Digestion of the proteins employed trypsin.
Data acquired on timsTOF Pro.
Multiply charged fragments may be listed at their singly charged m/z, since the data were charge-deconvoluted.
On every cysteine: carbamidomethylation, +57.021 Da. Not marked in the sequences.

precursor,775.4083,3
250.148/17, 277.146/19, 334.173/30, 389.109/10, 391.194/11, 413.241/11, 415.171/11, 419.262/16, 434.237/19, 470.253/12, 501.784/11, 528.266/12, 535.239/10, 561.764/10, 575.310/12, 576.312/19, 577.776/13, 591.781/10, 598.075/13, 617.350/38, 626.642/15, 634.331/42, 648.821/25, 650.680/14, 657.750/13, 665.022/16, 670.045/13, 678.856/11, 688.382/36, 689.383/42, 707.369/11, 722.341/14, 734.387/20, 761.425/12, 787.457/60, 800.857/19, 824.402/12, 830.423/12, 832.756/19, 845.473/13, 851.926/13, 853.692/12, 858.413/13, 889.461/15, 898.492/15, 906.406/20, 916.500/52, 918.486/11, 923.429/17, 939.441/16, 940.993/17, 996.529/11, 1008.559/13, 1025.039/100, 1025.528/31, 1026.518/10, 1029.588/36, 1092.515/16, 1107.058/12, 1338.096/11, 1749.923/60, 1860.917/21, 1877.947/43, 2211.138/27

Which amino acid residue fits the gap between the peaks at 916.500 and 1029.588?
The distance between the peaks is 113.088, which fits the residue mass of leucine or isoleucine (L/I), 113.084.

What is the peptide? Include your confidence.
* LYGIQGFCKDLLEVADILEK (0.99)

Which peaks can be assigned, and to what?
* 334.173 = b3
* 413.241 = LEVA internal
* 575.310 = b5
* 591.781 = b10++
* 617.350 = y5
* 688.382 = y6
* 787.457 = y7
* 898.492 = y8-H2O
* 916.500 = y8
* 939.441 = b8
* 1025.039 = b18++
* 1029.588 = y9
* 1749.923 = y15
* 1860.917 = y16-NH3
* 1877.947 = y16
* 2211.138 = y19

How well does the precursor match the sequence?
Compared with the calculated m/z (775.4117), the error amounts to -4.4 ppm.